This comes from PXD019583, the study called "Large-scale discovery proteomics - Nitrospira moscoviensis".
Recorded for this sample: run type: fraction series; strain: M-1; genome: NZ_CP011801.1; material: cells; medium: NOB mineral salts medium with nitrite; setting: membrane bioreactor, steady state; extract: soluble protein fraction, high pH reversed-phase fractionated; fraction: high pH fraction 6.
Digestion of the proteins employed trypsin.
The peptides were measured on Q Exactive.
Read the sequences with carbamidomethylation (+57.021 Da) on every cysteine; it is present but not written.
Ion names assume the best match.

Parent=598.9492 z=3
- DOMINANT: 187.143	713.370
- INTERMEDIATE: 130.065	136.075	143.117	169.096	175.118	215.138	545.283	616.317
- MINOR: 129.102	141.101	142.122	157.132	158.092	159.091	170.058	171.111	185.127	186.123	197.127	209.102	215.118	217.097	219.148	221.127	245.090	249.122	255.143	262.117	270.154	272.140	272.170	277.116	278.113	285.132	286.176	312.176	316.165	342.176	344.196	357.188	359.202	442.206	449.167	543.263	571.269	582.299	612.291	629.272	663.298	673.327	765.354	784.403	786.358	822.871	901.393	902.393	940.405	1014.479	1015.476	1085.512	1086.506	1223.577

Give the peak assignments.
* 175.118 = y1
* 272.170 = y2
* 359.202 = y3
* 545.283 = y4
* 616.317 = y5
* 713.370 = y6
* 357.188 = y6(2+)
* 784.403 = y7
* 215.138 = b2
* 663.298 = b6
* 940.405 = b8
* 158.092 = y1-17
* 255.143 = y2-17
* 342.176 = y3-17
* 197.127 = b2-18
* 344.196 = b3-18
* 187.143 = a2
* 141.101 = int(AP-28)
* 169.096 = int(AP)
* 221.127 = int(TF-28)
* 249.122 = int(TF)
* 277.116 = int(FE)
* 278.113 = int(YN)
* 442.206 = int(PAWS)
* 449.167 = int(FEGD)
* 136.075 = imm(Y)
* 159.091 = imm(W)

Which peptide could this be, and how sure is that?
LTFEGDYNAAPAWSPR, 0.99
Further peaks fit a co-eluting peptide: TLAVFNVDGTFHAIDNTCVHR, 4+, precursor 597.54. Ions: b3 286.176, y2 312.176, y7 901.393, y8 1014.479, y9 1085.512